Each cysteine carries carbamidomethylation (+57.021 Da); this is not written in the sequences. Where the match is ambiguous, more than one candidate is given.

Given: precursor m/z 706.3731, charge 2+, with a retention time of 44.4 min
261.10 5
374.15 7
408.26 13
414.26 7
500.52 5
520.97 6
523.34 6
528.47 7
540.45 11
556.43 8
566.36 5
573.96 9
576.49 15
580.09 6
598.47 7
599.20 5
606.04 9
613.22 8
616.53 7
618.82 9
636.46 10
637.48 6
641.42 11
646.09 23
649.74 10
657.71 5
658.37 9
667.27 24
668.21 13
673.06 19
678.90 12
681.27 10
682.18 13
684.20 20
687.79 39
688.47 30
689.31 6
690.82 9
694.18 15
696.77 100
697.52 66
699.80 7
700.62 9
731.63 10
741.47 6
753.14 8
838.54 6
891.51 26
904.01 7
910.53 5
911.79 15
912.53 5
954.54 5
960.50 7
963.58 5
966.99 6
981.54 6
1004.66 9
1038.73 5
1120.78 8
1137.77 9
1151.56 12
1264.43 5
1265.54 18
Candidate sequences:
1) FLFICGSNVVQK	99%
PTMs: only the fixed ones; Elemental formula: C65H102N16O17S; Calculated monoisotopic mass: 1410.7330 Da; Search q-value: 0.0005; Neutral mass: 1410.732 Da
Assignments:
ion	m/z
y8	891.51
b11	1265.54
y10^2	576.49
b3	408.26
y10	1151.56
y7	731.63
b5	681.27
y9	1004.66
b10	1137.77
b10-NH3	1120.78
y3	374.15
b9	1038.73
b2	261.10

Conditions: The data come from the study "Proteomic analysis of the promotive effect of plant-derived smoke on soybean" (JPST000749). Proteins were cut into peptides with trypsin. The mass spectrometer used for acquisition was LTQ Orbitrap. Fragment masses are of low resolution, good to about 0.5 m/z.